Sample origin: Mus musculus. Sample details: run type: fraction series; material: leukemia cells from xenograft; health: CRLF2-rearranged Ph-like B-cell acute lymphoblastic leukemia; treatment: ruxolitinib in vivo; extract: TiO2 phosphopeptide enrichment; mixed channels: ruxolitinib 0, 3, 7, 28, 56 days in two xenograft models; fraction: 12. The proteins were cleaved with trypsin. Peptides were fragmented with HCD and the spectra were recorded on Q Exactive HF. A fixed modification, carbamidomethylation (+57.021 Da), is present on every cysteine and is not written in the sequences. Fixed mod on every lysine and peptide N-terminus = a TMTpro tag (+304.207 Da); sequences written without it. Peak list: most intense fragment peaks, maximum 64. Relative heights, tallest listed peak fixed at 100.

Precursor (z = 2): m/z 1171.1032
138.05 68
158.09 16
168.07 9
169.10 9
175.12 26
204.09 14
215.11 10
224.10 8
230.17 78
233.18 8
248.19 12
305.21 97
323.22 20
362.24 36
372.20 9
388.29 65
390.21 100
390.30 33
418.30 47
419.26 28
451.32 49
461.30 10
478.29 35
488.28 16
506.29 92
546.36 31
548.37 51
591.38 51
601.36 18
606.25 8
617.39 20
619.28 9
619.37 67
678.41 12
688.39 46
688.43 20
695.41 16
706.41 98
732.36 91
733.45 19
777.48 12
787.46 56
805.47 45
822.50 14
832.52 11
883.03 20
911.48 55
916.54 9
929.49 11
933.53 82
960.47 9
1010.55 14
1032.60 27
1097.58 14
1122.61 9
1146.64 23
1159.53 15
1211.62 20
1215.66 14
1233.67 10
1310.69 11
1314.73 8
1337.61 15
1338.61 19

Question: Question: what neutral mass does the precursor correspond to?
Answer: 2340.192 Da, where the mass equals 2 times (m/z − 1.00728).

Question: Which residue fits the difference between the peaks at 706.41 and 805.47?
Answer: The gap comes to 99.06. The residue that fits is valine (V), residue mass 99.07.

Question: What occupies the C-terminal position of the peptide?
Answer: Glutamate, i.e. E.

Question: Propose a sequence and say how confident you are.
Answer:
1. GGSISVQVNSVKFDS(+79.97)E - 0.99

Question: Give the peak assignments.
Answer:
362.24 b(1)
419.26 b(2)
506.29 b(3)
619.37 b(4)
706.41 b(5)
805.47 b(6)
933.53 b(7)
1032.60 b(8)
1146.64 b(9)
1233.67 b(10)
883.03 b(12)++
1097.58 b(15)++
911.48 y(5)-H3PO4
1010.55 y(6)-H3PO4
1211.62 y(8)-H3PO4
1310.69 y(9)-H3PO4
488.28 b(3)-H2O
601.36 b(4)-H2O
688.39 b(5)-H2O
787.46 b(6)-H2O
1215.66 b(10)-H2O
1314.73 b(11)-H2O
478.29 a(3)
591.38 a(4)
678.41 a(5)
777.48 a(6)
695.41 internal KFD
733.45 internal NSVK
305.21 tag ion

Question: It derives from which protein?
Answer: Nucleolar and coiled-body phosphoprotein 1 (Nolc1, E9Q5C9), residues 687 to 702.

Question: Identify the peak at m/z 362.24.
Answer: Ion b(1) is the peak at m/z 362.24: the first residue (G), charge 1+.